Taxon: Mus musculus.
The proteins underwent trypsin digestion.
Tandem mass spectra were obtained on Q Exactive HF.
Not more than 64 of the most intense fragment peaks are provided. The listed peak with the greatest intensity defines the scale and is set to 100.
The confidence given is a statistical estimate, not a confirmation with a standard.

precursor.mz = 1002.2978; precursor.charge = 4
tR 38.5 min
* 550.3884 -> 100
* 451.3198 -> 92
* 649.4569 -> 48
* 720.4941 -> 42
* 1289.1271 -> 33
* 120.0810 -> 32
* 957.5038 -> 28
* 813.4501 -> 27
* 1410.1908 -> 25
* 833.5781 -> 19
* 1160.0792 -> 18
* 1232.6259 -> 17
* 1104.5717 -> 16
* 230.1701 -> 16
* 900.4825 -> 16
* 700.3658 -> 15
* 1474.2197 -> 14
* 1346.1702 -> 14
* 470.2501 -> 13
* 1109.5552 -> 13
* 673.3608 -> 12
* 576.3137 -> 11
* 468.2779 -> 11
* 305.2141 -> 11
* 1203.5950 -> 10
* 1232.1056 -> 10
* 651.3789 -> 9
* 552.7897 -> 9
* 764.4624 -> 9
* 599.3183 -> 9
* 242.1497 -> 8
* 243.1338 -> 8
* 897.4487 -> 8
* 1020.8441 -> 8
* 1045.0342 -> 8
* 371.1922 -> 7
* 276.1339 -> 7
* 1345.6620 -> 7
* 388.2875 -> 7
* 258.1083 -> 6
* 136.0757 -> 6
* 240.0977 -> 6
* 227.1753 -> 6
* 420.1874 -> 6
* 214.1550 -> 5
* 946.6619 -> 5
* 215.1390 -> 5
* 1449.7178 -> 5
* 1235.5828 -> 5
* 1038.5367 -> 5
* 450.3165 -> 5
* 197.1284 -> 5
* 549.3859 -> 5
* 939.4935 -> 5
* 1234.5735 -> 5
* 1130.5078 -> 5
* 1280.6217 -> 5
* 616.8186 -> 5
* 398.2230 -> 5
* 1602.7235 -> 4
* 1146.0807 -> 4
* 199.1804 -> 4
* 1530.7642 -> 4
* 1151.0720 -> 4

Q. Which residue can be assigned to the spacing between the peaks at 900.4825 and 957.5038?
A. The two peaks differ by 57.0213; this matches glycine (G), residue mass 57.0215.

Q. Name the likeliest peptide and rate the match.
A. {"[+304.2071]-YMTISGFQIEETIDRETSGNLEQLLLAVVK[+304.2071]": 0.99}

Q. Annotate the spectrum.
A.
y_1 451.3198
y_2 550.3884
y_3 649.4569
y_4 720.4941
y_5 833.5781
y_6 946.6619
b_1 468.2779
b_2 599.3183
b_3 700.3658
b_4 813.4501
b_5 900.4825
b_6 957.5038
b_7 1104.5717
b_8 1232.6259
b_15²⁺ 1045.0342
b_16²⁺ 1109.5552
b_17²⁺ 1160.0792
b_18²⁺ 1203.5950
b_19²⁺ 1232.1056
b_20²⁺ 1289.1271
b_21²⁺ 1345.6620
b_22²⁺ 1410.1908
b_23²⁺ 1474.2197
b_24²⁺ 1530.7642
b_6-H2O 939.4935
b_17-H2O²⁺ 1151.0720
b_20-NH3²⁺ 1280.6217
internal TI-H2O 197.1284
internal LL-CO 199.1804
internal QI-CO 214.1550
internal TI 215.1390
internal LL 227.1753
internal EQ-H2O 240.0977
internal QI 242.1497
internal IE 243.1338
internal EQ 258.1083
internal FQ 276.1339
internal QIE 371.1922
internal SGFQ 420.1874
Imm-F 120.0810
Imm-Y 136.0757
whole tag 305.2141
b_21²⁺+i 1346.1702

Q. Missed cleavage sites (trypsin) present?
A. 1, after R15.

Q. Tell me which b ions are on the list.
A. b1, b2, b3, b4, b5, b6, b7, b8, b15, b16, b17, b18, b19, b20, b21, b22, b23 and b24.

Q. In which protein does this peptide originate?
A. Annexin A5 (Anxa5, P48036), residues 211 to 240.